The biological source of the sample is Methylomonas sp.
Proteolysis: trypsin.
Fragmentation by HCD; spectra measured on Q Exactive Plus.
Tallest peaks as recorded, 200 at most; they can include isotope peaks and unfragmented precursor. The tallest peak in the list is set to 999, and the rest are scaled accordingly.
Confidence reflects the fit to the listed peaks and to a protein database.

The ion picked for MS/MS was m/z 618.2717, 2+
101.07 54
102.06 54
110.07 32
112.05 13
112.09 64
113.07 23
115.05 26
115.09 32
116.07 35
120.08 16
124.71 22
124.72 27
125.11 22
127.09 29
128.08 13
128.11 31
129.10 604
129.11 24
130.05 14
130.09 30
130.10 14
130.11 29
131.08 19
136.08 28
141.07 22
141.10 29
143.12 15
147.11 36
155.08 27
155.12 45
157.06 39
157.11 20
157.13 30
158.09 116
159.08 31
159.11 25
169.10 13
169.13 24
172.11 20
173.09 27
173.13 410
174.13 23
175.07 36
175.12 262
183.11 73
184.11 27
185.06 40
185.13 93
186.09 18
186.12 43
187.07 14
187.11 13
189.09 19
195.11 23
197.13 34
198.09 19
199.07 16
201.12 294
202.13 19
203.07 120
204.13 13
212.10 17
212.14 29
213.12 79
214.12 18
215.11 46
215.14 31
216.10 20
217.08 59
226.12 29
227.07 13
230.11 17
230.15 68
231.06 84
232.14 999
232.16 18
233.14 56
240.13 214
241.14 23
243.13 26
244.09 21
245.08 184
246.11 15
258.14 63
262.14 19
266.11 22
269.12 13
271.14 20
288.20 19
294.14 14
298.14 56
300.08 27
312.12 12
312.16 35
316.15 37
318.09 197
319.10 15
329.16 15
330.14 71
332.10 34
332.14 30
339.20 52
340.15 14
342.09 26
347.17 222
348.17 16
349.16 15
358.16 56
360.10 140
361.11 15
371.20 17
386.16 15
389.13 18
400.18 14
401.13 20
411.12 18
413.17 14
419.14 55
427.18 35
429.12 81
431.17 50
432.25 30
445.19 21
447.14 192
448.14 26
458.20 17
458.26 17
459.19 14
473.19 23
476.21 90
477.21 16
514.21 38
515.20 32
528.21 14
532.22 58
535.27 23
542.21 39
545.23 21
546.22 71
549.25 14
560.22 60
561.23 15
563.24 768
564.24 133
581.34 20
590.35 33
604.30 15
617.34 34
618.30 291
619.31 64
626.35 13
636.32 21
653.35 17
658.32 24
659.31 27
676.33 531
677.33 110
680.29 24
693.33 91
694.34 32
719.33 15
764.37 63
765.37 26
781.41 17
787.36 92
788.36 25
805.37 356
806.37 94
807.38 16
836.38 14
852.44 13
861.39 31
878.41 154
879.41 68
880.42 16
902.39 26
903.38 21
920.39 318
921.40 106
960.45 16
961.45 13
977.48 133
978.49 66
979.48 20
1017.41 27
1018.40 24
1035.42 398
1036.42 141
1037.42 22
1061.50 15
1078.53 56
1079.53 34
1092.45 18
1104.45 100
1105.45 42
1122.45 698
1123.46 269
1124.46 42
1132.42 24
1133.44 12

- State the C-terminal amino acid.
  That is arginine (R).

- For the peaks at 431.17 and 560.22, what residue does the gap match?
  The gap comes to 129.05. The residue that fits is glutamate (E), residue mass 129.04.

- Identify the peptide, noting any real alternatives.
  1. ISDDEISEDGR: 0.99

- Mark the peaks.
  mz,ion
232.14,y2
563.24,y5
1122.45,y10
676.33,y6
173.13,a2
1035.42,y9
805.37,y7
920.39,y8
201.12,b2
1123.46,y10 isotope
175.12,y1
347.17,y3
318.09,internal SDD
447.14,internal SDDE
245.08,internal DE
1036.42,y9 isotope
360.10,internal DDE
564.24,y5 isotope
203.07,internal SD
158.09,y1-NH3
677.33,y6 isotope
921.40,y8 isotope
1104.45,y10-H2O
806.37,y7 isotope
787.36,y7-H2O
476.21,y4
231.06,internal DD
183.11,b2-H2O
330.14,y3-NH3
546.22,y5-NH3
112.09,imm(R-NH3)
560.22,b5
217.08,internal SE
532.22,a5
298.14,b3-H2O
358.16,internal DEI
233.14,y2 isotope
102.06,imm(E)
431.17,b4
215.11,y2-NH3
1124.46,y10 2nd isotope
1105.45,y10-H2O isotope
185.06,internal SD-H2O
542.21,b5-H2O
316.15,b3
175.07,internal SD-CO
215.14,internal EI-CO
300.08,internal SDD-H2O
659.31,y6-NH3
1017.41,y9-H2O
448.14,internal SDDE isotope
902.39,y8-H2O
243.13,internal EI
342.09,internal DDE-H2O
788.36,y7-H2O isotope
1018.40,y9-NH3
129.11,imm(R)
658.32,y6-H2O
473.19,internal DDEI
174.13,a2 isotope
1037.42,y9 2nd isotope
445.19,internal DEIS
545.23,y5-H2O
903.38,y8-NH3
157.11,y1-H2O
189.09,internal SE-CO
202.13,b2 isotope
389.13,internal SEDG
458.20,y4-H2O
348.17,y3 isotope
807.38,y7 2nd isotope
199.07,internal SE-H2O
477.21,y4 isotope
319.10,internal SDD isotope
361.11,internal DDE isotope
561.23,b5 isotope
329.16,y3-H2O
459.19,y4-NH3
340.15,internal DEI-H2O
413.17,b4-H2O
227.07,internal DE-H2O

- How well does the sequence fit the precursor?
  Compared with the calculated m/z (618.2729), the error amounts to -2.0 ppm.